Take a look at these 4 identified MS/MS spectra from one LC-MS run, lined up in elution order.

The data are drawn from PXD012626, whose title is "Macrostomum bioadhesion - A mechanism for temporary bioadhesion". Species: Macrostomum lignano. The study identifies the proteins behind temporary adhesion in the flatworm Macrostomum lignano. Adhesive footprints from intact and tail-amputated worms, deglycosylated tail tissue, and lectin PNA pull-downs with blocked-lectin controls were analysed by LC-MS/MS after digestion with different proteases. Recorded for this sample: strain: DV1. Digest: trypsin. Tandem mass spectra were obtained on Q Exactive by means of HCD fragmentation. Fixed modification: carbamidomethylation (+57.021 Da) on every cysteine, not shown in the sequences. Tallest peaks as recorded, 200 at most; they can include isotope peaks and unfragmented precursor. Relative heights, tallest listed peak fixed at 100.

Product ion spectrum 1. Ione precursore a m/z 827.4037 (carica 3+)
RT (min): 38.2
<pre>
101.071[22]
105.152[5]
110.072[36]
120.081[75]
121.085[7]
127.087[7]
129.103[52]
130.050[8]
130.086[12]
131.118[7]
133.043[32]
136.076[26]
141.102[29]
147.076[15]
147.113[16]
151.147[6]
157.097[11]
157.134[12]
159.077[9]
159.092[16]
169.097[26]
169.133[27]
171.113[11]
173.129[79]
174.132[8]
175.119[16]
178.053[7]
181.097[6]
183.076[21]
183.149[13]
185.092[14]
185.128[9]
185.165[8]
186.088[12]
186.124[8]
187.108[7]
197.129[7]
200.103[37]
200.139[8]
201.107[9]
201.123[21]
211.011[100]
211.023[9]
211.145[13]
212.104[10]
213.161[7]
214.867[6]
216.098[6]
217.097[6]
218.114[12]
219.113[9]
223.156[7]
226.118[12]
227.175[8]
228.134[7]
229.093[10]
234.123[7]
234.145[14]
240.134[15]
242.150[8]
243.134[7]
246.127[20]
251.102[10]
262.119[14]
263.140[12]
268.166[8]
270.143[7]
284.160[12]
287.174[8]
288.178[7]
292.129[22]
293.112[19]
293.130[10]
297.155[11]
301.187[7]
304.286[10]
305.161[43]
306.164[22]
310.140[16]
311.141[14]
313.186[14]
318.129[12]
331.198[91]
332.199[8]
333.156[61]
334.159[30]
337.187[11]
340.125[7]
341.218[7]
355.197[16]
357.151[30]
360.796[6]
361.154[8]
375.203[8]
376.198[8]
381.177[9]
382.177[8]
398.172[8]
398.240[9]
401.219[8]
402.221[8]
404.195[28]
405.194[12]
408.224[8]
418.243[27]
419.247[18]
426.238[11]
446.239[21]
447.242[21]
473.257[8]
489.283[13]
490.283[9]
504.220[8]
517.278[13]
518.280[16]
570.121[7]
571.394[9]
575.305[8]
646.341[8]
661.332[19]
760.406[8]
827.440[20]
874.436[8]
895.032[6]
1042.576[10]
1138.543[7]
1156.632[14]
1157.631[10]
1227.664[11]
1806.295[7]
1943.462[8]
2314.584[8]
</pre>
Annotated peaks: y1-H2O 129.103 | y1-NH3 130.086 | immonium C(cam) 133.043 | y1 147.113 | y3-H2O++ 157.097 | a2 173.129 | a2 isotope 174.132 | b2 201.123 | int. GGT 216.098 | int. LGG 228.134 | y2 234.145 | y3-H2O 313.186 | y3 331.198 | y3 isotope 332.199 | a3 333.156 | a3 isotope 334.159 | b3 361.154 | y6 661.332 | y7 760.406
Suggested sequence: TVCIEKDASLGGTCLNVGCIPSK isolated at M+1
Match confidence: 0.90
Also possible: none close

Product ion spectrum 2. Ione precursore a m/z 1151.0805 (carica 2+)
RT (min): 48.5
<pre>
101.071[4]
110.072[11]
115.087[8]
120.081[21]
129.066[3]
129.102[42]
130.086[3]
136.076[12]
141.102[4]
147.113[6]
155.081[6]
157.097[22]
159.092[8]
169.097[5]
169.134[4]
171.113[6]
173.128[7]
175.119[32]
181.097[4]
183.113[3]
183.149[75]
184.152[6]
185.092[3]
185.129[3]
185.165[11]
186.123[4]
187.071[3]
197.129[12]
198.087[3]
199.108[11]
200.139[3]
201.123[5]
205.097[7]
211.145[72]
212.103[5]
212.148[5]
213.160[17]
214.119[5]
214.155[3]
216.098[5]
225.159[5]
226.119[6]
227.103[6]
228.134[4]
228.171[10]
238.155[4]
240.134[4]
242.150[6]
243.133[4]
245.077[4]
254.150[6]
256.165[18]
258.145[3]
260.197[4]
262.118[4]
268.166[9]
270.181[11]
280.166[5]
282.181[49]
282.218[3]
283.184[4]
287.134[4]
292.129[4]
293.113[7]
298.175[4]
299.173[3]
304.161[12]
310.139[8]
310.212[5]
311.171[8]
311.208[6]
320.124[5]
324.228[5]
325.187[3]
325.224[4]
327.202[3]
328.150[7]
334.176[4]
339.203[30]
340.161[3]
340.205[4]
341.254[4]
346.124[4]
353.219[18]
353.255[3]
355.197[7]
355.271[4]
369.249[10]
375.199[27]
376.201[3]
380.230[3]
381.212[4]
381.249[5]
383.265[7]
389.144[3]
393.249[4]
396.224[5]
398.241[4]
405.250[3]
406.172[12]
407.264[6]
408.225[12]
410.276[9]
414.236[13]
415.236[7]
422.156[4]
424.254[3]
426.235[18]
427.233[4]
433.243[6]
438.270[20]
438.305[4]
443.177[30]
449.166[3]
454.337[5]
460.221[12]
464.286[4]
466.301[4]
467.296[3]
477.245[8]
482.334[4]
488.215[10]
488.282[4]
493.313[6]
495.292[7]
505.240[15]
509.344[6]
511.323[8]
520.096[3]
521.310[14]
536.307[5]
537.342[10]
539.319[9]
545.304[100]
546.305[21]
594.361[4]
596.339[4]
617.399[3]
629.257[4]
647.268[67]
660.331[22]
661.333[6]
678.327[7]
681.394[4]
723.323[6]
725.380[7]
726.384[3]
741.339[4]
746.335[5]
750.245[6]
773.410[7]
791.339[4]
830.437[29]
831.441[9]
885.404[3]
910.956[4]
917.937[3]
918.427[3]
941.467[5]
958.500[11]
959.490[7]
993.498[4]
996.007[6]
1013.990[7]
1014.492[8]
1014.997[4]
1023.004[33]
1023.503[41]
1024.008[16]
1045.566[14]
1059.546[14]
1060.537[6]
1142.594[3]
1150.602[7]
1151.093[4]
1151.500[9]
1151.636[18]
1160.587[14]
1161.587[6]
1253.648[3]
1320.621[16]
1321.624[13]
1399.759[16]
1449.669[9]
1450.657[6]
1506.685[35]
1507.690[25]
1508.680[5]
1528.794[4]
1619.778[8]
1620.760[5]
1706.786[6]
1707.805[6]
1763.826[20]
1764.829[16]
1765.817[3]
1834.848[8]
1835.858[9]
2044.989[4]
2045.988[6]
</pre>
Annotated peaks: immonium Q 101.071 | a2 129.102 | b2 157.097 | y1 175.119 | int. AGS-H2O 198.087 | int. AGS 216.098 | a3 228.171 | b3-H2O 238.155 | int. GSL-H2O 240.134 | int. LAG 242.150 | b3 256.165 | int. GSL 258.145 | int. PLA 282.181 | int. PLA isotope 283.184 | y2-NH3 287.134 | int. QGL 299.173 | y2 304.161 | int. VPL 310.212 | a4 325.224 | int. PLAG 339.203 | int. PLAG isotope 340.205 | b4 353.219 | y3 375.199 | y3 isotope 376.201 | int. VPLA 381.249 | int. PLAGS 426.235 | a5 438.305 | b5 466.301 | y4 488.282 | a6 509.344 | b6 537.342 | int. PLAGSL 539.319 | y5 545.304 | y5 isotope 546.305 | b7 594.361 | y6 660.331 | y6 isotope 661.333 | b8 681.394 | y7 773.410 | y8 830.437 | y8 isotope 831.441 | y18++ 917.937 | y9-NH3 941.467 | y9 958.500 | y20-H2O++ 1013.990 | y20-H2O++ isotope 1014.492 | y20-H2O++ 2nd isotope 1014.997 | y20++ 1023.004 | y20++ isotope 1023.503 | y20++ 2nd isotope 1024.008 | y10 1059.546 | y11 1160.587 | y11 isotope 1161.587 | y12 1320.621 | y12 isotope 1321.624 | y13 1449.669 | y14 1506.685 | y14 isotope 1507.690 | y15 1619.778 | y17 1763.826 | y17 isotope 1764.829 | y18 1834.848 | y18 isotope 1835.858 | y20 2044.989 | y20 isotope 2045.988
Suggested sequence: GVVPLAGSLGECTTQGLDGLAER isolated at M+1
Match confidence: 0.99
Also possible: none close

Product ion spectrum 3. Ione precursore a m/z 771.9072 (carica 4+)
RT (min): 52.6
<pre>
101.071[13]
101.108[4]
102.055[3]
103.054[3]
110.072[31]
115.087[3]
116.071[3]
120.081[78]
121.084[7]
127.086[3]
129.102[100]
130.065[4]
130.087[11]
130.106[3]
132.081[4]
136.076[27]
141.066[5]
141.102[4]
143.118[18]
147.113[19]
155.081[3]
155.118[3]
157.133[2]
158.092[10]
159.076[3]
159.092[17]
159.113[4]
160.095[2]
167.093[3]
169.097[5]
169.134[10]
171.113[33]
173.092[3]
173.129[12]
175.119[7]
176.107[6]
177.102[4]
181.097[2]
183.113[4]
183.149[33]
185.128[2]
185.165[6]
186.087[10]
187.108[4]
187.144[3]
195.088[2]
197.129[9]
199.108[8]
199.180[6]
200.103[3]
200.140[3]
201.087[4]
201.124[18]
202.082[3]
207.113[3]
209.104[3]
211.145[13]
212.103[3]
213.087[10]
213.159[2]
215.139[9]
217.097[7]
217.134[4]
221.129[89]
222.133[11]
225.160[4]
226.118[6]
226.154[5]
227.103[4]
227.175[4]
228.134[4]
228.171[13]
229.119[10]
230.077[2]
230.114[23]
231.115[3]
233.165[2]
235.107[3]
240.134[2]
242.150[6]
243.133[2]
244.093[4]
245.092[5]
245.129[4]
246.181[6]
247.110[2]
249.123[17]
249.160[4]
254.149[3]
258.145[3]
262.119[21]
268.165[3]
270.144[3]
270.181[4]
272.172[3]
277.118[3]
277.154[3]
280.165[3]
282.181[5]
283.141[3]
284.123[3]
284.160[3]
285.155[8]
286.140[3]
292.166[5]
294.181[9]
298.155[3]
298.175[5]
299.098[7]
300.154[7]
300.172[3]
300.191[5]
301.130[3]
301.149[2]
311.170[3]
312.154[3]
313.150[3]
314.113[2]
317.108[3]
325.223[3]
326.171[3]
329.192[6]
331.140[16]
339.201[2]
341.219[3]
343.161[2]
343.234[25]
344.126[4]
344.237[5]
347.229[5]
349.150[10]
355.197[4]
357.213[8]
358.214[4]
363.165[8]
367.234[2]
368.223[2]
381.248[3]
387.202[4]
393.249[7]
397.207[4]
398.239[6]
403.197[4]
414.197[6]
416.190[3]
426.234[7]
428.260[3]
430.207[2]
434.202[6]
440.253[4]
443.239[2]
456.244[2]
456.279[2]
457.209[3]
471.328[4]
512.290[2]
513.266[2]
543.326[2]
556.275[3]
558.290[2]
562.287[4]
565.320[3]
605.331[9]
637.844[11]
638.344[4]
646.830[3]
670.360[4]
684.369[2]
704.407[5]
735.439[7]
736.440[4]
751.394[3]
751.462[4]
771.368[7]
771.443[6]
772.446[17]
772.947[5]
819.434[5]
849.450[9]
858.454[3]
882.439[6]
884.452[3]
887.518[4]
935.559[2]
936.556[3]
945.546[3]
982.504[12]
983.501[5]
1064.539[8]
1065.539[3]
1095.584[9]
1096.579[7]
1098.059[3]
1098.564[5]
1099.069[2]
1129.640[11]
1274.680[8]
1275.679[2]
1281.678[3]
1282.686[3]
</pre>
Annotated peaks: immonium K 101.108 | immonium E 102.055 | immonium H 110.072 | immonium F 120.081 | immonium F isotope 121.084 | y1-H2O 129.102 | y1-NH3 130.087 | y1-H2O isotope 130.106 | immonium Y 136.076 | y1 147.113 | a2 221.129 | a2 isotope 222.133 | y2-H2O 228.171 | y2 246.181 | b2 249.123 | int. NAV 285.155 | int. AVE 300.154 | y3-H2O 325.223 | int. EVK-H2O 339.201 | y3 343.234 | int. PDM 344.126 | y3 isotope 344.237 | int. EVK 357.213 | int. EVK isotope 358.214 | b3 363.165 | y6++ 368.223 | int. NAVE 414.197 | b4-H2O 416.190 | b4 434.202 | int. VKPD 440.253 | int. VEVK 456.279 | int. PDMI 457.209 | y4 471.328 | y6 735.439 | y6 isotope 736.440 | y8 935.559 | y8 isotope 936.556 | y19++ 1098.059 | y19++ isotope 1098.564 | y19++ 2nd isotope 1099.069
Suggested sequence: TFNAVEVKPDMIGHYLGEFSLTYKPVK isolated at M+1
Match confidence: 0.90
Also possible: none close

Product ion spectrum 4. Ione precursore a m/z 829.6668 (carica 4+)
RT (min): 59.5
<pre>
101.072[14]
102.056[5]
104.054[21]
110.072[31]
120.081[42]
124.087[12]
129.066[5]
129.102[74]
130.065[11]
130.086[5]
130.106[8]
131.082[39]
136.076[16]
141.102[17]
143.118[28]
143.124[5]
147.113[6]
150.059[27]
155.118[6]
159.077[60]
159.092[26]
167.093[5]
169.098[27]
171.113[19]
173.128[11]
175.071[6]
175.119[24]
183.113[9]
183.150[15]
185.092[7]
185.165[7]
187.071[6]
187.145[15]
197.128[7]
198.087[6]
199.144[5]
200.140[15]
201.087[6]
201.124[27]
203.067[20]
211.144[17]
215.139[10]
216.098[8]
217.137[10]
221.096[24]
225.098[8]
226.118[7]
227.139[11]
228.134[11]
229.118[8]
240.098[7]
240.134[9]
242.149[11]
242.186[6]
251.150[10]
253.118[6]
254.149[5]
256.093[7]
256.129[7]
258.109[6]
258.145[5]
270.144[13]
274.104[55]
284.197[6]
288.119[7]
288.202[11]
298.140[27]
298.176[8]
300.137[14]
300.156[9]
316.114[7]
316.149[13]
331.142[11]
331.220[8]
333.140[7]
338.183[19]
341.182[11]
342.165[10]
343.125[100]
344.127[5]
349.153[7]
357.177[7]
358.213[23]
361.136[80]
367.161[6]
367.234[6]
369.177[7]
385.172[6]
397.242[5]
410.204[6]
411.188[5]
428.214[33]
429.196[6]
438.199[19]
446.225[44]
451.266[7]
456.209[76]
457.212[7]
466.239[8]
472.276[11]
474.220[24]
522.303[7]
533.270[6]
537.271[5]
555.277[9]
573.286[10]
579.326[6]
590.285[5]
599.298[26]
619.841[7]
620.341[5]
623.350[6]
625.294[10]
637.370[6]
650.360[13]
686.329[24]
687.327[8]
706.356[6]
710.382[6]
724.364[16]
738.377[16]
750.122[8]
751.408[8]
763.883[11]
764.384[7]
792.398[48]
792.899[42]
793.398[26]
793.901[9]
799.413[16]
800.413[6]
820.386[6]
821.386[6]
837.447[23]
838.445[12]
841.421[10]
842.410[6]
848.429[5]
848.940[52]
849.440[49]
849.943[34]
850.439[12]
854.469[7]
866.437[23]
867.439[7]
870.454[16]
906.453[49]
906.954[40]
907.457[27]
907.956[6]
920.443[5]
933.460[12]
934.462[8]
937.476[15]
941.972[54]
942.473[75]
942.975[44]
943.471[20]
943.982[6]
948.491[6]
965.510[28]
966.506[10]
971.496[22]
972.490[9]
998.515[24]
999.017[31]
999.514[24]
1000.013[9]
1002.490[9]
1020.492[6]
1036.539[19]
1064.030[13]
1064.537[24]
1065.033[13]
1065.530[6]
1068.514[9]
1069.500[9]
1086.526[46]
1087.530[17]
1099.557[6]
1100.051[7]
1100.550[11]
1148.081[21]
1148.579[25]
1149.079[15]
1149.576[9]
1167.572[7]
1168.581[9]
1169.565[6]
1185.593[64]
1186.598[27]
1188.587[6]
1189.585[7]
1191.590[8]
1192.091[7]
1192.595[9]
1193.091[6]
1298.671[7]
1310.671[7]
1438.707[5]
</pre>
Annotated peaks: immonium Q 101.072 | immonium E 102.056 | immonium M 104.054 | immonium H 110.072 | immonium F 120.081 | a2 143.118 | immonium W 159.092 | b2 171.113 | y1 175.119 | int. ASG-H2O 198.087 | int. ASG 216.098 | b3-H2O 240.134 | int. SPA 256.129 | b3 258.145 | int. TGE 288.119 | int. ISP 298.176 | int. PAM 300.137 | int. GEI 300.156 | int. IGC 331.142 | y2 331.220 | int. ADIG 357.177 | b6 533.270 | y10++ 619.841 | y10++ isotope 620.341 | y12++ 763.883 | y12++ isotope 764.384 | y13++ 792.398 | y13++ isotope 792.899 | y13++ 2nd isotope 793.398 | y13++ 3rd isotope 793.901 | b9 820.386 | b9 isotope 821.386 | y14++ 848.940 | y14++ isotope 849.440 | y14++ 2nd isotope 849.943 | y14++ 3rd isotope 850.439 | y15++ 906.453 | y15++ isotope 906.954 | y15++ 2nd isotope 907.457 | y15++ 3rd isotope 907.956 | y16++ 941.972 | y16++ isotope 942.473 | y16++ 2nd isotope 942.975 | y16++ 3rd isotope 943.471 | y17++ 998.515 | y17++ isotope 999.017 | y17++ 2nd isotope 999.514 | y17++ 3rd isotope 1000.013 | b11-H2O 1002.490 | b11 1020.492 | y18++ 1064.030 | y18++ isotope 1064.537 | y18++ 2nd isotope 1065.033 | y18++ 3rd isotope 1065.530 | y19++ 1099.557 | y19++ isotope 1100.051 | y19++ 2nd isotope 1100.550 | y20++ 1148.081 | y20++ isotope 1148.579 | y20++ 2nd isotope 1149.079 | y20++ 3rd isotope 1149.576 | b13 1188.587 | b13 isotope 1189.585 | y21++ 1191.590 | y21++ isotope 1192.091 | y21++ 2nd isotope 1192.595 | y21++ 3rd isotope 1193.091
Suggested sequence: VASGAFTGEISPAMIADIGCQWVVLGHSERR isolated at M+1
Match confidence: 0.90
Also possible: none close